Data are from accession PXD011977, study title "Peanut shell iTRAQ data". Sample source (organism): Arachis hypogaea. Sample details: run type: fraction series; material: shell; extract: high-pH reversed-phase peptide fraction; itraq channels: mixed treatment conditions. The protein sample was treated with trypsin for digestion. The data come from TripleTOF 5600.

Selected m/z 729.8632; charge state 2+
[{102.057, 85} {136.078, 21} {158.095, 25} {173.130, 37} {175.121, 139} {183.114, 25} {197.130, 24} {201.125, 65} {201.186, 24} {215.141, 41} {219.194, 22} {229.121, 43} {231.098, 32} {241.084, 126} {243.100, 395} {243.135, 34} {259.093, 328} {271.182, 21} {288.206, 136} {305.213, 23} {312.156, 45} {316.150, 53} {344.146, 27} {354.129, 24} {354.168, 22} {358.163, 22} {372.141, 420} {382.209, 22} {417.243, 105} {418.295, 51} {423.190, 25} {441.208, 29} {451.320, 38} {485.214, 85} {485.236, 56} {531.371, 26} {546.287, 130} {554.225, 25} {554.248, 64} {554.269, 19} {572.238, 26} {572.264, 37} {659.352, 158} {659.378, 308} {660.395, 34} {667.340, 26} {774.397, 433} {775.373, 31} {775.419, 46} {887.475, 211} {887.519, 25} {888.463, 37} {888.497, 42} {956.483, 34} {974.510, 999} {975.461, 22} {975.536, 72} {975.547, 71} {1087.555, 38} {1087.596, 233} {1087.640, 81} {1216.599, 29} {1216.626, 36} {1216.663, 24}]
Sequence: [+42.0106]-AEELSLDLEELR
Conf.: high
Modifications: acetylation on the N-terminus; Precursor mass error: -9.0 ppm; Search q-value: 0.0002; Precursor neutral mass: 1457.712 Da
Annotation:
y1 175.121
y2 288.206
y3 417.243
y4 546.287
y5 659.378
y6 774.397
y7 887.475
y8 974.510
y9 1087.596
y10 1216.626
b2 243.100
b3 372.141
b5 572.264
y1-NH3 158.095
b3-H2O 354.129
b5-H2O 554.248
b6-H2O 667.340
a3 344.146
internal-LS-CO 173.130
internal-LS-H2O 183.114
internal-LS 201.125
internal-EE-CO 231.098
internal-EL 243.135
internal-EE 259.093
internal-SLD 316.150
internal-DLE 358.163